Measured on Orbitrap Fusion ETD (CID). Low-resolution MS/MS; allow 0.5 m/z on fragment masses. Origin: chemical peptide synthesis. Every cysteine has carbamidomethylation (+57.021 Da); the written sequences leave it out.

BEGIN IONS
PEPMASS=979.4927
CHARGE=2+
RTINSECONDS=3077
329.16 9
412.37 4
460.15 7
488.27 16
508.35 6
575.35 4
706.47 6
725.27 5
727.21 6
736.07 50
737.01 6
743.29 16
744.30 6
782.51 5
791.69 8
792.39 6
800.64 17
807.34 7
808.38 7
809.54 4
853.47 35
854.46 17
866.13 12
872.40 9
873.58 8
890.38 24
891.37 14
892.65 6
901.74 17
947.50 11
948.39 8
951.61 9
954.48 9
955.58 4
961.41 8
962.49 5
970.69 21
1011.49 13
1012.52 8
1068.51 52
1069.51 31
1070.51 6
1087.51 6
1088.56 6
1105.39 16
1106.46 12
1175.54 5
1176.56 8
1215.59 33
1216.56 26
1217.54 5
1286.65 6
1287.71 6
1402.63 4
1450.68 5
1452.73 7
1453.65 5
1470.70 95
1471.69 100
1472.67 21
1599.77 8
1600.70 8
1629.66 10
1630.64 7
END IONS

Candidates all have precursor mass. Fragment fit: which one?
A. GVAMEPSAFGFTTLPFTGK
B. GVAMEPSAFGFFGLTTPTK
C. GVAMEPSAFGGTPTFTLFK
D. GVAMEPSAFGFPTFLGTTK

C.

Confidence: near certain
Explained peaks: [(460.15, "a5"), (488.27, "b5"), (508.35, "y4"), (725.27, "b8-H2O"), (736.07, "y14++"), (743.29, "b8"), (744.30, "b8 isotope"), (800.64, "y15++"), (853.47, "y7"), (854.46, "y7 isotope"), (866.13, "y16++"), (872.40, "b9-H2O"), (890.38, "b9"), (891.37, "b9 isotope"), (901.74, "y17++"), (947.50, "b10"), (948.39, "b10 isotope"), (954.48, "y8"), (955.58, "y8 isotope"), (970.69, "p-H2O++"), (1011.49, "y9"), (1012.52, "y9 isotope"), (1068.51, "y10"), (1069.51, "y10 isotope"), (1087.51, "b12-H2O"), (1105.39, "b12"), (1106.46, "b12 isotope"), (1215.59, "y11"), (1216.56, "y11 isotope"), (1286.65, "y12"), (1287.71, "y12 isotope"), (1450.68, "b15"), (1452.73, "y14-H2O"), (1470.70, "y14"), (1471.69, "y14 isotope"), (1599.77, "y15"), (1600.70, "y15 isotope")]